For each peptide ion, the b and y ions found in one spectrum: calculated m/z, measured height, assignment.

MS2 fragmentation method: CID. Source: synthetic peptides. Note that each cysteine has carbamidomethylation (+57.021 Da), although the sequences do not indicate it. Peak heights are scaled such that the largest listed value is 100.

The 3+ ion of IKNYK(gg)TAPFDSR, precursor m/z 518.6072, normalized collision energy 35
467.261;100.0 [b_7(2+)] 621.299;64.0 [y_5]
311.153;19.0 [y_5(2+)] 262.151;7.0 [y_2]
646.835;7.0 [b_10(2+)] 381.219;5.0 [b_5(2+)]
692.336;5.0 [y_6] 933.515;5.0 [b_7]
431.743;4.0 [b_6(2+)] 793.384;3.0 [y_7]
242.186;2.0 [b_2] 346.672;2.0 [y_6(2+)]
656.818;2.0 [y_10(2+)] 377.178;1.0 [y_3]
524.246;1.0 [y_4] 589.322;1.0 [b_9(2+)]
761.430;1.0 [b_5]

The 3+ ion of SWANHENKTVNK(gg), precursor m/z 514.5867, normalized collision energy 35
634.821;100.0 [y_10(2+)] 274.119;33.0 [b_2]
641.302;17.0 [b_11(2+)] 261.156;11.0 [y_1]
599.302;10.0 [y_9(2+)] 584.281;9.0 [b_10(2+)]
375.199;8.0 [y_2] 575.315;8.0 [y_4]
484.223;7.0 [b_8(2+)] 542.281;6.0 [y_8(2+)]
409.230;4.0 [y_6(2+)] 534.747;4.0 [b_9(2+)]
727.860;4.0 [y_11(2+)] 474.267;3.0 [y_3]
725.300;3.0 [b_6] 345.156;2.0 [b_3]
352.208;2.0 [y_5(2+)] 596.258;2.0 [b_5]
459.199;1.0 [b_4] 817.453;1.0 [y_6]
839.343;1.0 [b_7]

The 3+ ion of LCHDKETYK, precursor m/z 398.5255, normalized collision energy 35
540.743;100.0 [y_8(2+)] 460.727;63.0 [y_7(2+)]
392.198;59.0 [y_6(2+)] 524.232;18.0 [b_8(2+)]
334.684;15.0 [y_5(2+)] 274.122;11.0 [b_2]
411.181;11.0 [b_3] 526.208;11.0 [b_4]
327.655;8.0 [b_5(2+)] 147.113;6.0 [y_1]
442.700;6.0 [b_7(2+)] 263.608;3.0 [b_4(2+)]
310.176;3.0 [y_2] 654.303;3.0 [b_5]
668.361;3.0 [y_5] 783.345;3.0 [b_6]

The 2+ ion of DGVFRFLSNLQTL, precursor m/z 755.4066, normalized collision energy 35
689.859;100.0 [b_12(2+)] 835.446;55.0 [b_7]
1036.521;28.0 [b_9] 1149.605;28.0 [b_10]
1277.664;28.0 [b_11] 675.367;23.0 [y_6]
639.336;18.0 [b_11(2+)] 575.294;17.0 [b_5]
922.478;13.0 [b_8] 233.150;6.0 [y_2]
361.208;6.0 [y_3] 474.292;5.0 [y_4]
588.335;4.0 [y_5] 722.362;4.0 [b_6]
935.520;4.0 [y_8] 518.764;3.0 [b_9(2+)]
619.848;2.0 [y_10(2+)] 788.451;2.0 [y_7]
1091.621;2.0 [y_9] 1238.689;2.0 [y_10]
272.124;1.0 [b_3]

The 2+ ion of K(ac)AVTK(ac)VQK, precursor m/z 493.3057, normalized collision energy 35
645.393;100.0 [y_5] 341.218;72.0 [b_3]
544.345;24.0 [y_4] 815.499;21.0 [y_7]
839.499;13.0 [b_7] 442.266;8.0 [b_4]
711.440;8.0 [b_6] 275.171;7.0 [y_2]
744.461;5.0 [y_6] 323.200;3.0 [y_5(2+)]
147.113;2.0 [y_1] 242.150;2.0 [b_2]
356.224;2.0 [b_6(2+)]

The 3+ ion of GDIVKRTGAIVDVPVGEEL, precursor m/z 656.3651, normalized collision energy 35
853.975;100.0 [b_17(2+)] 918.497;76.0 [b_18(2+)]
760.943;62.0 [b_15(2+)] 613.349;45.0 [b_12(2+)]
643.330;16.0 [y_6] 789.454;14.0 [b_16(2+)]
555.835;10.0 [b_11(2+)] 662.883;10.0 [b_13(2+)]
261.145;5.0 [y_2] 447.209;5.0 [y_4]
506.301;3.0 [b_10(2+)] 546.277;2.0 [y_5]
857.425;2.0 [y_8] 513.303;1.0 [b_5]

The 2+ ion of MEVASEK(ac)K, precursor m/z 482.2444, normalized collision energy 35
703.398;100.0 [y_6] 261.090;66.0 [b_2]
604.330;55.0 [y_5] 360.159;28.0 [b_3]
533.293;28.0 [y_4] 832.441;12.0 [y_7]
431.196;11.0 [b_4] 317.218;7.0 [y_2]
446.261;5.0 [y_3] 817.376;4.0 [b_7]
352.203;3.0 [y_6(2+)] 518.228;2.0 [b_5]
647.271;2.0 [b_6]

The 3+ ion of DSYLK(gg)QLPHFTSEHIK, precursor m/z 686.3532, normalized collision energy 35
789.923;100.0 [y_12(2+)] 668.854;66.2 [y_11(2+)]
846.465;57.7 [y_13(2+)] 548.283;54.9 [y_9(2+)]
927.997;31.0 [y_14(2+)] 604.825;26.8 [y_10(2+)]
499.756;25.4 [y_8(2+)] 613.330;18.3 [y_5]
721.352;14.1 [b_5] 861.446;14.1 [y_7]
899.431;14.1 [b_14(2+)] 955.973;14.1 [b_15(2+)]
366.130;12.7 [b_3] 962.494;12.7 [b_7]
714.378;11.3 [y_6] 1095.558;11.3 [y_9]
479.214;7.0 [b_4] 722.865;7.0 [b_11(2+)]
849.410;7.0 [b_6] 397.256;4.2 [y_3]
598.807;4.2 [b_9(2+)] 260.197;2.8 [y_2]
526.298;2.8 [y_4] 672.341;2.8 [b_10(2+)]
971.513;2.8 [y_15(2+)] 998.505;2.8 [y_8]
431.227;1.4 [y_7(2+)] 481.751;1.4 [b_7(2+)]
530.277;1.4 [b_8(2+)] 830.902;1.4 [b_13(2+)]
1208.642;1.4 [y_10]

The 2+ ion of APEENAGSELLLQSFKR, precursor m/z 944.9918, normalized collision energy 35
1277.721;100.0 [y_11] 778.457;77.0 [y_6]
891.541;56.0 [y_7] 665.373;54.0 [y_5]
909.473;45.0 [y_16(2+)] 1004.625;44.0 [y_8]
1348.758;37.0 [y_12] 796.426;35.0 [y_14(2+)]
537.314;34.0 [y_4] 860.947;33.0 [y_15(2+)]
1220.700;31.0 [y_10] 1133.668;30.0 [y_9]
1462.801;24.0 [y_13] 731.904;19.0 [y_13(2+)]
541.225;13.0 [b_5] 1591.844;12.0 [y_14]
1714.865;12.0 [b_16] 612.262;11.0 [b_6]
1111.527;11.0 [b_11] 1224.611;10.0 [b_12]
1352.669;9.0 [b_13] 885.358;8.0 [b_9]
1720.886;8.0 [y_15] 450.282;7.0 [y_3]
998.443;7.0 [b_10] 427.182;4.0 [b_4]
567.338;4.0 [y_9(2+)] 674.883;4.0 [y_12(2+)]
639.364;3.0 [y_11(2+)] 669.284;3.0 [b_7]
1586.770;3.0 [b_15] 298.140;2.0 [b_3]
303.214;2.0 [y_2] 756.316;2.0 [b_8]
857.936;2.0 [b_16(2+)] 1439.701;2.0 [b_14]
502.816;1.0 [y_8(2+)] 610.854;1.0 [y_10(2+)]

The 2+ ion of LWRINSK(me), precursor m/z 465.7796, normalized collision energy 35
456.272;100.0 [b_3] 475.287;18.0 [y_4]
770.431;15.0 [b_6] 409.238;12.0 [y_6(2+)]
683.399;10.0 [b_5] 161.128;8.0 [y_1]
300.171;8.0 [b_2] 631.389;8.0 [y_5]
248.160;7.0 [y_2] 316.198;6.0 [y_5(2+)]
362.203;6.0 [y_3] 817.468;5.0 [y_6]
385.719;3.0 [b_6(2+)] 569.356;3.0 [b_4]
285.182;2.0 [b_4(2+)] 342.203;1.0 [b_5(2+)]

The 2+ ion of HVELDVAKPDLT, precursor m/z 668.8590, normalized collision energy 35
1100.583;100.0 [y_10] 764.394;92.0 [b_7]
892.489;72.0 [b_8] 609.330;61.0 [b_11(2+)]
445.229;59.0 [y_4] 693.357;57.0 [b_6]
594.288;50.0 [b_5] 552.788;45.0 [b_10(2+)]
237.135;39.0 [b_2] 743.430;34.0 [y_7]
573.324;29.0 [y_5] 348.177;28.0 [y_3]
644.361;26.0 [y_6] 858.457;25.0 [y_8]
971.541;24.0 [y_9] 479.261;16.0 [b_4]
1199.652;15.0 [y_11] 446.748;13.0 [b_8(2+)]
366.177;10.0 [b_3] 600.330;6.0 [y_11(2+)]
233.150;3.0 [y_2] 495.274;3.0 [b_9(2+)]
1104.568;3.0 [b_10] 486.274;2.0 [y_9(2+)]
550.795;2.0 [y_10(2+)] 1217.652;2.0 [b_11]
429.732;1.0 [y_8(2+)]